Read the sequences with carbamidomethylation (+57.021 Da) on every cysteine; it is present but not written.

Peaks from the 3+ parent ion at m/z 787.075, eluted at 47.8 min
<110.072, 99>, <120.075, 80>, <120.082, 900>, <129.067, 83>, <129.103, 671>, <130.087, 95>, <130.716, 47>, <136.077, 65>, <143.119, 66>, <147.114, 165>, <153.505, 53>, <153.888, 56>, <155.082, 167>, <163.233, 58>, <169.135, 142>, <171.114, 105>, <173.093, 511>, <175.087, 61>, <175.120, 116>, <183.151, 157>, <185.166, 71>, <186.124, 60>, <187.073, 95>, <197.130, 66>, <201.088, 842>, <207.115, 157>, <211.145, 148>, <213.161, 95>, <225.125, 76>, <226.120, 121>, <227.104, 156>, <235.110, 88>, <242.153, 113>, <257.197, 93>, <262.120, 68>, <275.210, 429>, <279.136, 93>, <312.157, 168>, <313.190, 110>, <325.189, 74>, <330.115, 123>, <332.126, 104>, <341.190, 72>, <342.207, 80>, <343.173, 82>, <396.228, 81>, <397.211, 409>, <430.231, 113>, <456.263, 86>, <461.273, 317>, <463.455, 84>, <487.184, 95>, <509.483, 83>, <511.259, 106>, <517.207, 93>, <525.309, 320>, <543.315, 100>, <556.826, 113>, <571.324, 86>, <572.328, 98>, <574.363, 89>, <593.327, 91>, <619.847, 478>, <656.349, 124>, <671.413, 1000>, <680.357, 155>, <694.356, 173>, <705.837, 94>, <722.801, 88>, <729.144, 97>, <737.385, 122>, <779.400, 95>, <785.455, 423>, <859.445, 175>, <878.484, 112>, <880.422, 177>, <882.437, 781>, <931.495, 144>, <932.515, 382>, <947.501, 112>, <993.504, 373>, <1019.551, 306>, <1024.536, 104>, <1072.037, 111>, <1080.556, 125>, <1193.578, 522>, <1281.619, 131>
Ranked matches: {"AELGERPEPVDFSFNPLADKK": "confident, 99%"}
PTMs: none
Elemental formula: C106H163N27O34
Backbone bonds with an ion: 12 of 20
From protein: Phospholipid-transporting ATPase ID (ATP8B2, P98198)
Protein's organism: Homo sapiens
Order not fixed by the main ion series: A1-E2, L3-R6, P7-E8, P9-D11, A18-D19
Marked peaks:
120.082: immonium F
129.103: y_1-H2O
130.087: y_1-NH3
143.119: internal-LG-CO
147.114: y_1
169.135: internal-PV-CO
171.114: internal-LG
173.093: a_2
183.151: internal-PL-CO
187.073: internal-GE
197.130: internal-PV
201.088: b_2
207.115: internal-FS-CO
211.145: internal-PL
227.104: internal-PE
235.110: internal-FS
257.197: y_2-H2O
262.120: internal-FN
275.210: y_2
312.157: internal-PVD
325.189: internal-NPL
343.173: internal-GER
396.228: internal-NPLA
397.211: internal-PLAD
456.263: internal-LGER
461.273: y_4
525.309: internal-PLADK
574.363: y_5
656.349: b_6
671.413: y_6
705.837: b_13-NH3^2+
785.455: y_7
882.437: b_8
932.515: y_8
1019.551: y_9
1193.578: b_11

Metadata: Source organism: Homo sapiens. Peptides were generated by digestion with trypsin. Ion dissociation was performed by HCD.